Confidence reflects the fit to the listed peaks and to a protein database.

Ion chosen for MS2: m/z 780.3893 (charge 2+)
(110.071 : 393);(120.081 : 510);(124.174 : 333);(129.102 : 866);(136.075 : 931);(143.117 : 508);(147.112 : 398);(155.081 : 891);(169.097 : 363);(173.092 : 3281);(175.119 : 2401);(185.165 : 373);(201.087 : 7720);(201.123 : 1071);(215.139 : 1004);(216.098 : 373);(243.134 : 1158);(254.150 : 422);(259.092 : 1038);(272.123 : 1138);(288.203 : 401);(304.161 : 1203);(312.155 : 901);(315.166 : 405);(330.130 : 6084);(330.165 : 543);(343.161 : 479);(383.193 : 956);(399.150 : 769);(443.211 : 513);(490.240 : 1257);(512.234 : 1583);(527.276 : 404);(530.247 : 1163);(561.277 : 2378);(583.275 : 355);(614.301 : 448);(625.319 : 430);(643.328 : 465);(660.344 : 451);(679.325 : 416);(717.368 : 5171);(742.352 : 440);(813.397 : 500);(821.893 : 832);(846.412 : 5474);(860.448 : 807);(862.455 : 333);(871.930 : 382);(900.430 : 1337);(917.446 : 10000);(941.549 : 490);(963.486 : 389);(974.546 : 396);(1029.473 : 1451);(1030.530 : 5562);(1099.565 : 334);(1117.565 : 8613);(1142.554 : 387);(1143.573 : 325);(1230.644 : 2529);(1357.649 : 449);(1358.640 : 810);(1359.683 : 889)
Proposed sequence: AEELSLAEGVAWER
Match probability: 0.99
Not ruled out: n/a
Modifications: none | Precursor mass error: +0.8 ppm | Matched intensity: 78% | Bonds covered: 12 of 13 | Source protein: Short chain enoyl-CoA hydratase (Pden_2905, A1B645) | Residues: 213-226 | Protein's organism: Paracoccus denitrificans | Observed mass: 1558.764 Da | Order taken from the database: A1-E2
Fragment assignments:
* 173.09 = a2
* 175.12 = y1
* 201.09 = b2
* 201.12 = internal LS
* 215.14 = internal EL-CO
* 243.13 = internal EL
* 259.09 = internal EE
* 304.16 = y2
* 312.16 = internal ELS-H2O
* 330.13 = b3
* 330.17 = internal ELS
* 443.21 = b4
* 490.24 = y3
* 512.23 = b5-H2O
* 530.25 = b5
* 561.28 = y4
* 625.32 = b6-H2O
* 643.33 = b6
* 660.34 = y5
* 717.37 = y6
* 846.41 = y7
* 900.43 = b9
* 917.45 = y8
* 1030.53 = y9
* 1117.57 = y10
* 1230.64 = y11
* 1359.68 = y12

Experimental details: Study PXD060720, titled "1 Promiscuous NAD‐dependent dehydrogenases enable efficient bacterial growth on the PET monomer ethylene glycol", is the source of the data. Species: Paracoccus denitrificans SD1. Sample conditions: material: cells. Proteins were proteolysed with trypsin. Measured on Orbitrap Exploris 480 (HCD).